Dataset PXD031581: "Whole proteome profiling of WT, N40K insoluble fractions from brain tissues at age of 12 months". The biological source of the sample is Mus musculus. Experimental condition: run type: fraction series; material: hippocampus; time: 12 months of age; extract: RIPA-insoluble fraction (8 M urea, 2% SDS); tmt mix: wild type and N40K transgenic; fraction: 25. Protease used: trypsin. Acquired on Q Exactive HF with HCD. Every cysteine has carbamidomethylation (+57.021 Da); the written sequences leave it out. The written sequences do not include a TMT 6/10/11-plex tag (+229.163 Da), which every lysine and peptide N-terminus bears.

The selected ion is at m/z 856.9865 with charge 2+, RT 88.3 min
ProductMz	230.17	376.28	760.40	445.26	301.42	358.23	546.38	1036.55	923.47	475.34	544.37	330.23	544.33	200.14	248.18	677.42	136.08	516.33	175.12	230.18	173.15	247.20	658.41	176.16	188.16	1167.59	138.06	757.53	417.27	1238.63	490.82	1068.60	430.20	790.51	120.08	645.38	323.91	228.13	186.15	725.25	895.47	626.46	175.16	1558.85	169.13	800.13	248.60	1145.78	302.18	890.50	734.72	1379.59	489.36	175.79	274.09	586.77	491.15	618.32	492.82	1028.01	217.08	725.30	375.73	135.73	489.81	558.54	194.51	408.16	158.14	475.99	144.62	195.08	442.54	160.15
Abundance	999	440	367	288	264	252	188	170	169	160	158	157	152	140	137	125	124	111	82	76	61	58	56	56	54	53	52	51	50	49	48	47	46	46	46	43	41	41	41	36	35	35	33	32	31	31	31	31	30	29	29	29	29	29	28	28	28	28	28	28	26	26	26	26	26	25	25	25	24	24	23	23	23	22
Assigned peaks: 376.28: y1+, 475.34: y2+, 546.38: y3+, 677.42: y4+, 790.51: y5+, 1068.60: y7+, 358.23: b1+, 445.26: b2+, 544.33: b3+, 645.38: b4+, 760.40: b5+, 923.47: b6+, 1036.55: b7+, 1167.59: b8+, 1238.63: b9+, 330.23: a1+, 417.27: a2+, 516.33: a3+, 895.47: a6+, 217.08: internal-TD, 136.08: imm(Y), 230.17: intact tag
Likeliest peptide: QSVTDYLMAVK
Confidence: 99%
Chemical formula: C71[13C]8H131N15[15N]2O22S
Theoretical neutral mass: 1711.9584 Da
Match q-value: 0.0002
Organism: Mus musculus